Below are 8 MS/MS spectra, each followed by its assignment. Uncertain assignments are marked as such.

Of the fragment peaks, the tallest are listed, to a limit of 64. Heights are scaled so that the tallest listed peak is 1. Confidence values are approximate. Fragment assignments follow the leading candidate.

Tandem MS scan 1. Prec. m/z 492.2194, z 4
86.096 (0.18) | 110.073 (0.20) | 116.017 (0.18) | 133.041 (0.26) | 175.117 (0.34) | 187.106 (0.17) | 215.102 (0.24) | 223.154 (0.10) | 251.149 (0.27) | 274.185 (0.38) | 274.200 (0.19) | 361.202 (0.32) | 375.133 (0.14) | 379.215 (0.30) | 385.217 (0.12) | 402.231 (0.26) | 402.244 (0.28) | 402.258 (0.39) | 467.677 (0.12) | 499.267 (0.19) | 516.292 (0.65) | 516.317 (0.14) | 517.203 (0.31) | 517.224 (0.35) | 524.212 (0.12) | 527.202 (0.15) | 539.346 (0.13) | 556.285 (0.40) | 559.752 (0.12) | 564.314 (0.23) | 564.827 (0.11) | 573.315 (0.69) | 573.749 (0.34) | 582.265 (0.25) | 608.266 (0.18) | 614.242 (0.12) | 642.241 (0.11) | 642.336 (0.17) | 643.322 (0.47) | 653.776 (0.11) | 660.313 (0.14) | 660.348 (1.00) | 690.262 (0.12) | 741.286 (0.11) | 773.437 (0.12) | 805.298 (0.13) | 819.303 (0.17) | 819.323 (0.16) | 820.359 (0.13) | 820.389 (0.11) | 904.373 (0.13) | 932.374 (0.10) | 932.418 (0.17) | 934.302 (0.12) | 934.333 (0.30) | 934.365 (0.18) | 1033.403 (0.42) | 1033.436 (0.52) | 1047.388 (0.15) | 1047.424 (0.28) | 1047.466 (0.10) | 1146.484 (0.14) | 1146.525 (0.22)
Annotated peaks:
86.096 → Imm-L/I
110.073 → Imm-H
133.041 → Imm-C(cam)
175.117 → y1
187.106 → a2
215.102 → b2
274.185 → y2
375.133 → b3
385.217 → y3-NH3
402.244 → y3
499.267 → y4-NH3
516.292 → y4
517.203 → b8++
527.202 → int C(+57.02)TQH
556.285 → y5-NH3
573.315 → y5
573.749 → b9++
642.336 → y6-H2O
643.322 → y6-NH3
653.776 → b10++
660.348 → y6
741.286 → b6
820.359 → y7
904.373 → b7
1033.403 → b8
1146.484 → b9
Suggested sequence: VDC(+57.02)TQHYELC(+57.02)SGNQVR
Conf.: 0.99
Modifications: carbamidomethylation on C3 and carbamidomethylation on C10; Explained intensity: 52%

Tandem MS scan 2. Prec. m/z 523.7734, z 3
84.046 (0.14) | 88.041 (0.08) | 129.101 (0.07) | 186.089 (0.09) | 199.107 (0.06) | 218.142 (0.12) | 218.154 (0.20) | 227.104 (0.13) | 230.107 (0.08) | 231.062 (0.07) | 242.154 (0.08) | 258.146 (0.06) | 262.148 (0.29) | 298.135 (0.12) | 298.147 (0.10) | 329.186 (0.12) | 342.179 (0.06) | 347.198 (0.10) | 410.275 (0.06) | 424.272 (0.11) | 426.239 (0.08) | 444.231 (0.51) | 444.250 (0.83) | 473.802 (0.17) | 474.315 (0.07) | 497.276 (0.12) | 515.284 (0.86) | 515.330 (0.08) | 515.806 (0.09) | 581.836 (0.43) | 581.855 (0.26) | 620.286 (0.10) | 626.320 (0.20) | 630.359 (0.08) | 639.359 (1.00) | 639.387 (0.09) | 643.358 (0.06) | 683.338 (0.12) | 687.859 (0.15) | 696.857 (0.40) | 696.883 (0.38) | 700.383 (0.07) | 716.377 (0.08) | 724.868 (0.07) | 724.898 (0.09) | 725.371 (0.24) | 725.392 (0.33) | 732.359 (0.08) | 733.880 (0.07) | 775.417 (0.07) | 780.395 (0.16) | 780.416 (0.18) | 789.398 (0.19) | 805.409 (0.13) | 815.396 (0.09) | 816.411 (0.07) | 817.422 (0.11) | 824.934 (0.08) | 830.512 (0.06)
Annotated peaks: nothing assigned
Suggested sequence: no peptide assigned

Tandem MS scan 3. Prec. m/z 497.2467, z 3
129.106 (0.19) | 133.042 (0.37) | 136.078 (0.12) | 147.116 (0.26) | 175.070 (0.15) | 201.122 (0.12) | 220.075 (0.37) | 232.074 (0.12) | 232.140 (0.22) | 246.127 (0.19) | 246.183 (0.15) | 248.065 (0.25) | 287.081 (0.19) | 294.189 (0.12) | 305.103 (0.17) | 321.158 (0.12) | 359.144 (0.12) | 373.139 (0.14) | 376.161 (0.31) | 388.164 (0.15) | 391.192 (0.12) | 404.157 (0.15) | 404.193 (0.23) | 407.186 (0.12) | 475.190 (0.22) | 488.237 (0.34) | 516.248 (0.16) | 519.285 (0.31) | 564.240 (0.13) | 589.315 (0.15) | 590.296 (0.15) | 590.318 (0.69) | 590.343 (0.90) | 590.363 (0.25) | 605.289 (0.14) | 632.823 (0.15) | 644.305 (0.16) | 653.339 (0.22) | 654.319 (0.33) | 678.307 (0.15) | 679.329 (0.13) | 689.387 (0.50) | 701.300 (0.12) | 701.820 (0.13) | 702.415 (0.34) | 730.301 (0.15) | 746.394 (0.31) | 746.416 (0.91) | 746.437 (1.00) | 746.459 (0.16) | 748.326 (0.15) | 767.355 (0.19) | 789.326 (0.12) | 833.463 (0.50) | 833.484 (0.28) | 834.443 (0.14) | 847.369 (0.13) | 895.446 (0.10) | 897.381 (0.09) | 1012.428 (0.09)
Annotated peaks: nothing assigned
Suggested sequence: unassigned

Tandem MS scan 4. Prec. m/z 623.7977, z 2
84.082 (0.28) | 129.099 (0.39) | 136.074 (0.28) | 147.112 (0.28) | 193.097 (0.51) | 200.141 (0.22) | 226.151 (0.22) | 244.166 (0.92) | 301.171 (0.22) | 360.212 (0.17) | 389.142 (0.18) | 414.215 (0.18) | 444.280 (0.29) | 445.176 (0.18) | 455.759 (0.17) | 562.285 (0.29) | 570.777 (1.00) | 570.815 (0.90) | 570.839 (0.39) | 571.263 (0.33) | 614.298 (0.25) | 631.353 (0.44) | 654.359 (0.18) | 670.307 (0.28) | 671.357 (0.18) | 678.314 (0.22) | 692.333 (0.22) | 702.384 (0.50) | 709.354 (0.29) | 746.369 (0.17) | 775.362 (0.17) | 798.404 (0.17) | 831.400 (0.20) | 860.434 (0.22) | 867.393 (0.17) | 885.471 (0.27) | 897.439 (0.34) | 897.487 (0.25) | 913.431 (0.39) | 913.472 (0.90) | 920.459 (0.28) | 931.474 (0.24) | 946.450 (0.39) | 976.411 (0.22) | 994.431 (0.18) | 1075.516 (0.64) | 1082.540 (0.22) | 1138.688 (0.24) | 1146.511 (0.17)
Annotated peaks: nothing assigned
Suggested sequence: not identified

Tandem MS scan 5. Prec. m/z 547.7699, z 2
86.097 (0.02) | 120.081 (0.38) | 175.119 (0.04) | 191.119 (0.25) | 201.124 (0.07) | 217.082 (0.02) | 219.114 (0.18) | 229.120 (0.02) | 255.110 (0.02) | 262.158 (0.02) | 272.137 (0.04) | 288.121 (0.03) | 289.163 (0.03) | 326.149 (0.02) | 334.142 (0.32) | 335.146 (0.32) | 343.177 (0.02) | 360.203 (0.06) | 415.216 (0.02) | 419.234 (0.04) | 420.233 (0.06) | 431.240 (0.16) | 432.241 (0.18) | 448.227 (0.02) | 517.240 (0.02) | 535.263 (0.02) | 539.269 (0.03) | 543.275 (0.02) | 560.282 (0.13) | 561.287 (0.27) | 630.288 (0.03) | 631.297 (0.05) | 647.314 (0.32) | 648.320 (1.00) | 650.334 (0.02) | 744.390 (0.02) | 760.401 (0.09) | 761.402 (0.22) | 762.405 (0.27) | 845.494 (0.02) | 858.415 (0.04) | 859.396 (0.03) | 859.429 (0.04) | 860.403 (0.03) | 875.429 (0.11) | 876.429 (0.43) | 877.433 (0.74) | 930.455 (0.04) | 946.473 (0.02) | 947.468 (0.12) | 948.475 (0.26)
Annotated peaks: nothing assigned
Suggested sequence: none found

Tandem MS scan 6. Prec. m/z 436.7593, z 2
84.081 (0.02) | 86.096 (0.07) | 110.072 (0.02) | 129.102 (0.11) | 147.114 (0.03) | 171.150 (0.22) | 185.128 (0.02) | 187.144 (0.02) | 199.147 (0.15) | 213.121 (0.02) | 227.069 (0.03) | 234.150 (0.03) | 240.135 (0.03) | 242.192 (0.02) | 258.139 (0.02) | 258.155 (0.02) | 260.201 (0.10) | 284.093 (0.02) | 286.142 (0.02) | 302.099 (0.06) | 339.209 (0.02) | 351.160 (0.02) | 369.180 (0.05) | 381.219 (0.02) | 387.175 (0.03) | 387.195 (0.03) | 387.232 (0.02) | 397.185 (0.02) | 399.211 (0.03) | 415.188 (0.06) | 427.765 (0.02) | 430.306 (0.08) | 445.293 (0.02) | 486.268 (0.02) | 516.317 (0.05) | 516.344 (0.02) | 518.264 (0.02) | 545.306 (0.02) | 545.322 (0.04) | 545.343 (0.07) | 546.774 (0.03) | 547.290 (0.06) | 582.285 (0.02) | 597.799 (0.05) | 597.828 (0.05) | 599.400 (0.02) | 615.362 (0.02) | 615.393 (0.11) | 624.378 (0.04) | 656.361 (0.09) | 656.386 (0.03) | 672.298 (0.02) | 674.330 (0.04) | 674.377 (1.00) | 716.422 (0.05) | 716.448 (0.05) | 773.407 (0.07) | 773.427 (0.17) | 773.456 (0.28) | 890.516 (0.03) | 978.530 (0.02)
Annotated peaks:
84.081 → Imm-K-NH3
86.096 → Imm-L/I
129.102 → y1-H2O
147.114 → y1
171.150 → a2
199.147 → b2
260.201 → y2
286.142 → int DGI
302.099 → int EDG
387.232 → y7++
415.188 → int EDGI
430.306 → y4
545.322 → y5
656.361 → y6-H2O
674.377 → y6
773.427 → y7
Suggested sequence: VVEDGILK
Conf.: 0.95
Modifications: none; Explained intensity: 57%

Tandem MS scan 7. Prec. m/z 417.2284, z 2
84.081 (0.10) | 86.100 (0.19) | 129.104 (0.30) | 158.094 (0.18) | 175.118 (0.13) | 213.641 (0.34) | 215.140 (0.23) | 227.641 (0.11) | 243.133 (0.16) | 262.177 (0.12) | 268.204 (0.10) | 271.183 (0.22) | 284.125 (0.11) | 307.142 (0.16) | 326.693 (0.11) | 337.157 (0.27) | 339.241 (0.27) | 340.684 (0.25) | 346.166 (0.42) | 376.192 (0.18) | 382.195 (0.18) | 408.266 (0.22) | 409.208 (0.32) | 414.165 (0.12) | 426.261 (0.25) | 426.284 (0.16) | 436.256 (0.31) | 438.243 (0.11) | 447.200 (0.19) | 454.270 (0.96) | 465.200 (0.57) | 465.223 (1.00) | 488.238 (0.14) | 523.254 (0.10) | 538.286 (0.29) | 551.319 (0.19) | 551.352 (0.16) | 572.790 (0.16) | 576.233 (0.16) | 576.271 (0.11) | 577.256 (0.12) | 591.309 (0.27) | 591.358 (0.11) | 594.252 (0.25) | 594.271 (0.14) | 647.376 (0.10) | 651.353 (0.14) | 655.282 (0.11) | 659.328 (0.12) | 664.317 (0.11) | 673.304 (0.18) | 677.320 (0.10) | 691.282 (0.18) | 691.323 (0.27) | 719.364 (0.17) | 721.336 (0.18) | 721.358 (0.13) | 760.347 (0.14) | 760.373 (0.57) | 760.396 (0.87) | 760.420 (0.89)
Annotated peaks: nothing assigned
Suggested sequence: unidentified

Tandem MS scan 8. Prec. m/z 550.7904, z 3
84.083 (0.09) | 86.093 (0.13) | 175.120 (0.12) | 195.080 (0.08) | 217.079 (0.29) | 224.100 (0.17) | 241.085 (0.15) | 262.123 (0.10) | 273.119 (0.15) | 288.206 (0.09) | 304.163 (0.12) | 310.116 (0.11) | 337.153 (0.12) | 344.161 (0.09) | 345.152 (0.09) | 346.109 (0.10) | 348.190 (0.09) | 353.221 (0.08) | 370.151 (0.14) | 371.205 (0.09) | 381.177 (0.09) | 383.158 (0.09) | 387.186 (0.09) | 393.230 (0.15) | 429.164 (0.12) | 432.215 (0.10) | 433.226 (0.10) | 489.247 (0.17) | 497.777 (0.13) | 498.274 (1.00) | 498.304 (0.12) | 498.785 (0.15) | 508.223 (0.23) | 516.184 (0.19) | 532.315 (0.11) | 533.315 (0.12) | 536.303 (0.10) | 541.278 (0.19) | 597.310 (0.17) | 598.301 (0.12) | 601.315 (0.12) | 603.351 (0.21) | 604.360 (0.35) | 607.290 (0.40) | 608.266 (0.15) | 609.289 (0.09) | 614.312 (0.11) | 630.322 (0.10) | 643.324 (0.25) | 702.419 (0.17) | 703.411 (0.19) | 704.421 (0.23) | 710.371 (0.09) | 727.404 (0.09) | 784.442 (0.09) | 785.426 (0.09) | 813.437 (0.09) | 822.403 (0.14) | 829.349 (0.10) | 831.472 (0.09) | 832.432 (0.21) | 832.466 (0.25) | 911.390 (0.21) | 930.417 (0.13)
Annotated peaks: nothing assigned
Suggested sequence: no peptide assigned

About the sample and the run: Sample species: Homo sapiens. Protease for the digest: trypsin. Spectra from TripleTOF 5600.